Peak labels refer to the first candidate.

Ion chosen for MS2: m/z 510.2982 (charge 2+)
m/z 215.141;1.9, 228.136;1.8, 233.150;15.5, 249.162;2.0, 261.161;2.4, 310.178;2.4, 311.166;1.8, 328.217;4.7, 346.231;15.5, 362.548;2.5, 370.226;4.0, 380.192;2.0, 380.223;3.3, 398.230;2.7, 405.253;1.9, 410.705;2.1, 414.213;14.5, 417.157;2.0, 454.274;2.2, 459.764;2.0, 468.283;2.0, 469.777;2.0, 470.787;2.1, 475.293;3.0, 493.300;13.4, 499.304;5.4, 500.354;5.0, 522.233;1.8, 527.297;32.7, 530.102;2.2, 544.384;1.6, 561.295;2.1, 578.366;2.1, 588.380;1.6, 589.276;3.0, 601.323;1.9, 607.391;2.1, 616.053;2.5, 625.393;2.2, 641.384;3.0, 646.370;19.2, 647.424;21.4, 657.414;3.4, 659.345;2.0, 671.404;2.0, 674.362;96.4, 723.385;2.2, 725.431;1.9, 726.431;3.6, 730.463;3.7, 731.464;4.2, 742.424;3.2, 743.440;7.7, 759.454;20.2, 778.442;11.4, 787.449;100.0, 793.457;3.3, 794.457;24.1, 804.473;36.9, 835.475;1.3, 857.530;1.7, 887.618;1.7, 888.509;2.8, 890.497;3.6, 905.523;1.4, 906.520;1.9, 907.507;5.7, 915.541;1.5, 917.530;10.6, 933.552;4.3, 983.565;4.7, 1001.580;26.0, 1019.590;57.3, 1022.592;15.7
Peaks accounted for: none
Peptide: no reliable match
Observed mass: 1018.582 Da

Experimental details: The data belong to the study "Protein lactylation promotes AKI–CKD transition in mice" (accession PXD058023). Source organism: Mus musculus. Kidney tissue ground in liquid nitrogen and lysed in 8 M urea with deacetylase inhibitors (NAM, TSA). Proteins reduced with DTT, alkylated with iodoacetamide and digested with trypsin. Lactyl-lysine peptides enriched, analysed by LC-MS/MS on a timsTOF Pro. Sample conditions: material: kidney. The peptides come from proteins digested with trypsin. Acquired on timsTOF Pro. These are deconvoluted peaks, so an ion of higher charge, the precursor included, can appear at its 1+ m/z.